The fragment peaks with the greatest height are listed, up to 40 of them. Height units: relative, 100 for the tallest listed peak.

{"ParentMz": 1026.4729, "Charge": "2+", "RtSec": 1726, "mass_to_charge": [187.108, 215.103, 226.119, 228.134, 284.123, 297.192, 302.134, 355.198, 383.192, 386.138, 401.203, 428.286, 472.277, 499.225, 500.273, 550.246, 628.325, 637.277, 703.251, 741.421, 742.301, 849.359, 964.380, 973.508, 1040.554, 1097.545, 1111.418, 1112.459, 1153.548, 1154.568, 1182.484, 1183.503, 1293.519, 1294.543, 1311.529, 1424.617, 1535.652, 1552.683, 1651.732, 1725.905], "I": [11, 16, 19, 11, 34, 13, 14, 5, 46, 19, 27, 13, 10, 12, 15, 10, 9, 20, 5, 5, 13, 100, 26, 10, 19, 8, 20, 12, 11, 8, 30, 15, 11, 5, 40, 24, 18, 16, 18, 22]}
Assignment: DVSVVQIEAFDPDSSSNDK
Probability correct: 99%
Other candidates: nothing close
Mods: none
Monoisotopic mass: 2050.9331 Da
Precursor error: -0.9 ppm
Protein: Protocadherin Fat 1 (FAT1, Q14517)
Position in protein: 1155-1173
Species: Homo sapiens
Measured neutral mass: 2050.931 Da
Ions assigned: {"y8": 849.359, "b4-H2O": 383.192, "y12": 1311.529, "b3-H2O": 284.123, "y11": 1182.484, "b4": 401.203, "y9": 964.380, "y13": 1424.617, "y6": 637.277, "y14-NH3": 1535.652, "y15": 1651.732, "b2": 215.103, "y14": 1552.683, "b5": 500.273, "b3": 302.134, "a2": 187.108, "y12-H2O": 1293.519, "VQ internal": 228.134, "a5": 472.277, "y5": 550.246, "b6": 628.325, "b7": 741.421}

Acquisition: Sample species: Homo sapiens. Sample conditions: run type: fraction series; strain: MHCC97H; material: cells; health: hepatocellular carcinoma; method: Q Exactive, data-dependent LC-MS/MS; fraction: fraction 22. Precursor fragmentation: HCD.